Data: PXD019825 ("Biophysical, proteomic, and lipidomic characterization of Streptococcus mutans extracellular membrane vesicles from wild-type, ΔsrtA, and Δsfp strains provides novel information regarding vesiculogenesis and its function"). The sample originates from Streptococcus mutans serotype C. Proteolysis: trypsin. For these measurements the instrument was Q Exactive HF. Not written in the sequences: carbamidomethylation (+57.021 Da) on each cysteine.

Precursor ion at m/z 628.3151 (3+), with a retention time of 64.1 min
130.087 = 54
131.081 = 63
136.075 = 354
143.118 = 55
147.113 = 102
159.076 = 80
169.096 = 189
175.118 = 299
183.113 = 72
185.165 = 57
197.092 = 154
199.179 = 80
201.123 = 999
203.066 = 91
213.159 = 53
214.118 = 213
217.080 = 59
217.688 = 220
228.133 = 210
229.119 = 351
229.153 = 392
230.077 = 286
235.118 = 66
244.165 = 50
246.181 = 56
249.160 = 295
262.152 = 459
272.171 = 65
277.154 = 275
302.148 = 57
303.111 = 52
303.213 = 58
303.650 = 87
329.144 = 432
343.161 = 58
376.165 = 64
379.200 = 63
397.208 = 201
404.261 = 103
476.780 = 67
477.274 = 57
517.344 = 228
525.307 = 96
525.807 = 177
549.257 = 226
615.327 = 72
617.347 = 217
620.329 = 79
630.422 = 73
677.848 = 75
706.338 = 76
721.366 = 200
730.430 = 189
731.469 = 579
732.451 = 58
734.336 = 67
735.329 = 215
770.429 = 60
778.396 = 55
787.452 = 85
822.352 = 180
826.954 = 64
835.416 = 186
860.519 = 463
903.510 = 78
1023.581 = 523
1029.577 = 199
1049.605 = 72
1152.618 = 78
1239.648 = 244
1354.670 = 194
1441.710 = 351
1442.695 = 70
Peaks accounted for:
y(6): 731.469
y(8): 1023.581
y(7): 860.519
b(3): 329.144
immonium Y: 136.075
y(12): 1441.710
y(1): 175.118
y(10): 1239.648
y(4): 517.344
b(2): 214.118
y(12)++: 721.366
y(11): 1354.670
y(14)++: 835.416
b(2)-NH3: 197.092
y(3): 404.261
y(10)++: 620.329
y(9): 1152.618
y(11)++: 677.848
y(5): 630.422
internal NDI: 343.161
y(2): 303.213
Best hit: VNDISDSEYETLLTKR (secure, 99%)
PTMs: none; Formula: C80H131N21O31; Matched intensity: 39%; Backbone bonds with an ion: 14 of 15; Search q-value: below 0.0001; Taxon: Streptococcus mutans